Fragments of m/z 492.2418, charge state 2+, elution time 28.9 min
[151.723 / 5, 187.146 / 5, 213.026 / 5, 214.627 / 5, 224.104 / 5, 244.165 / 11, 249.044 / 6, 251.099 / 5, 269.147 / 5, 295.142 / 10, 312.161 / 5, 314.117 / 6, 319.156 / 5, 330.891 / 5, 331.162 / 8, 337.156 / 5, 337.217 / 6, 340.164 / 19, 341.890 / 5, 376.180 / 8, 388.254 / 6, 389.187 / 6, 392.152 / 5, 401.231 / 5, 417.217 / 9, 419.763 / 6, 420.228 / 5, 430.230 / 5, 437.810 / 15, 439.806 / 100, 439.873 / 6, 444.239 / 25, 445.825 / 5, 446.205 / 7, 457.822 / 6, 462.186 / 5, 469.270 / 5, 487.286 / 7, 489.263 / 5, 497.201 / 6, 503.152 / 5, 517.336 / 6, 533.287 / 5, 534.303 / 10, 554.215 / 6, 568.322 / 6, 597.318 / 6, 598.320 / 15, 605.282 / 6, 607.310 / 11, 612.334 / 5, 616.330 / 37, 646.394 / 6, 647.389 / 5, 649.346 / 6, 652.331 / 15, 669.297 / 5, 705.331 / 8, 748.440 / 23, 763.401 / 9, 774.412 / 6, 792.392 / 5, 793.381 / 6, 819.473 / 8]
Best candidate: [+57.0215]-YFEGVSPK
Estimated probability: 85%
Next best: none in contention
Calculated mass: 982.4760 Da
Precursor mass error: -7.1 ppm
Bonds covered: 4 of 7
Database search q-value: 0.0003
Species: Homo sapiens
Measured neutral mass: 982.469 Da
Labelled peaks: {"616.330": "y6", "340.164": "a2", "598.320": "y6-H2O", "244.165": "y2", "763.401": "y7", "487.286": "y5", "497.201": "b3"}

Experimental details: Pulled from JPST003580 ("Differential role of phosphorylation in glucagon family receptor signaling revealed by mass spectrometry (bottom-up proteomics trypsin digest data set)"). Sample source (organism): Homo sapiens. FreeStyle 293-F lysates; anti-FLAG (or streptavidin) enrichment on AssayMap Bravo; reduction, alkylation, trypsin/Lys-C digest; nanoElute C18 80 min gradient on timsTOF Pro, DDA-PASEF and DIA-PASEF; Mascot search and Skyline quantification. Recorded for this sample: strain: FreeStyle 293-F; material: cells; treatment: glucagon (1-29); dose: 1 µM; time: 10 min. Peptides were generated by digestion with trypsin.